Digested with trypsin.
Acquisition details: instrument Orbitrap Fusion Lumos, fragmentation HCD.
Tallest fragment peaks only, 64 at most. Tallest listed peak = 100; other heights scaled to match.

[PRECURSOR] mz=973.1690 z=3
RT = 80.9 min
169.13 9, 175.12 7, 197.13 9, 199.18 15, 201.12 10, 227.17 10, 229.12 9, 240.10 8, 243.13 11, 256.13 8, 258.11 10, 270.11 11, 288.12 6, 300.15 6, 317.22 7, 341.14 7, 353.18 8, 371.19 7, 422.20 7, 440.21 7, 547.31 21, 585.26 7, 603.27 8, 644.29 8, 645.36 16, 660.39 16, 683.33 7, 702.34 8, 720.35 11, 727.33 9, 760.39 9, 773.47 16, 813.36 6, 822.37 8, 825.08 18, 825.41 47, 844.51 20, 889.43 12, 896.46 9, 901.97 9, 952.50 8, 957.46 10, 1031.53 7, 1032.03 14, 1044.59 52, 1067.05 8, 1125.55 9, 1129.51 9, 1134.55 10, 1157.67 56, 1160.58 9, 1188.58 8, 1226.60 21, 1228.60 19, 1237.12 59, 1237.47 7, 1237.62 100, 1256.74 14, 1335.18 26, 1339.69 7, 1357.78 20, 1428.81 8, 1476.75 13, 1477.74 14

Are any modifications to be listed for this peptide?
Yes, it has deamidation on Q22.

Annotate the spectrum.
317.22,y3 +GLK
547.31,y5 +TE
660.39,y6 +I
773.47,y7 +I
844.51,y8 +A
1044.59,y10 +AQ[+0.9840]
1157.67,y11 +L
1256.74,y12 +V
1357.78,y13 +T
1428.81,y14 +A
952.50,y19^2+
229.12,b2 +EV
300.15,b3 +A
957.46,b10
1129.51,b12 +GD
644.29,b14^2+ +GT
683.33,b7-17
822.37,b18-18^2+
201.12,a2
258.11,DAA internal
270.11,TEG-18 internal
288.12,TEG internal

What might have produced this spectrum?
EVASKANDAAGDGTTTATVLAQ[+0.9840]AIITEGLK (95%)

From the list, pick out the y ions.
y3, y5, y6, y7, y8, y10, y11, y12, y13, y14 and y19.

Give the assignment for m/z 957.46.
At m/z 957.46 the ion is b10, which denotes the first 10 residues (EVASKANDAA), charge 1+.

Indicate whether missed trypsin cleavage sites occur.
1 (after K5).

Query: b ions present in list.
b2, b3, b10, b12 and b14.